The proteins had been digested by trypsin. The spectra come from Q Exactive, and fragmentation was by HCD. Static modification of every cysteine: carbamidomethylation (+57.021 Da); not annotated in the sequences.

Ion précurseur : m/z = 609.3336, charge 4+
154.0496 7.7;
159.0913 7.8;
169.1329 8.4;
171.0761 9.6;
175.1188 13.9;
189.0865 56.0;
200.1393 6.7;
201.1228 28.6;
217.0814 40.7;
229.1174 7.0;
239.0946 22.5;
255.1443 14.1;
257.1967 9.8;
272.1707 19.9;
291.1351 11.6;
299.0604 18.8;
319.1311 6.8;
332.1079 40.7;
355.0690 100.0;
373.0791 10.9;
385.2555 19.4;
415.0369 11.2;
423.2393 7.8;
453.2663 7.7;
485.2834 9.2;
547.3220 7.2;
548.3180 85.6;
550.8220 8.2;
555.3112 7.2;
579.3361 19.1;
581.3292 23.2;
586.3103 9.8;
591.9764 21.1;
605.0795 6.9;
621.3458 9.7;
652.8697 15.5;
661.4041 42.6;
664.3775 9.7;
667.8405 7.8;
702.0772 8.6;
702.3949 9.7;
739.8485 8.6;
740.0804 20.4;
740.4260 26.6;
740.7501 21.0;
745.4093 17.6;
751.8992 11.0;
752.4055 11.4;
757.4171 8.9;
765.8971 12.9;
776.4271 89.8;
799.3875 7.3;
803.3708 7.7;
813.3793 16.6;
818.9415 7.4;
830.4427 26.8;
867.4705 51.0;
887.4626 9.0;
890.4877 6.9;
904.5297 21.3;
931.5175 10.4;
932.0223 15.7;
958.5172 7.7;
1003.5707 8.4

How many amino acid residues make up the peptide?
Length: 21 residues.

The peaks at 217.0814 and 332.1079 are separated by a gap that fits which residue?
The gap is 115.0265, which matches aspartate (D), residue mass 115.0269.

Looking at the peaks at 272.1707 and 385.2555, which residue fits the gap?
Gap: 113.0848 | Match: leucine or isoleucine (L/I) | Residue mass: 113.0841

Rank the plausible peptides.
{"SEDLKKPFGQFGPVKDIYLPR": "almost certain, 99%"}

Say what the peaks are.
776.4271,y6
548.3180,y4
189.0865,a2
867.4705,y15^2
661.4041,y5
217.0814,b2
332.1079,b3
201.1228,int(DL-28)
904.5297,y7
591.9764,b16^3
740.0804,y19^3
272.1707,y2
385.2555,y3
579.3361,y10^2
745.4093,y13^2
932.0223,y16^2 iso1
652.8697,y11^2
255.1443,y2-17
175.1188,y1
765.8971,b14^2
931.5175,y16^2
257.1967,int(KK)
621.3458,y16^3
887.4626,b16^2
550.8220,y9^2
667.8405,b12^2
818.9415,y14^2
555.3112,y19^4
229.1174,int(DL)
605.0795,prec-17^4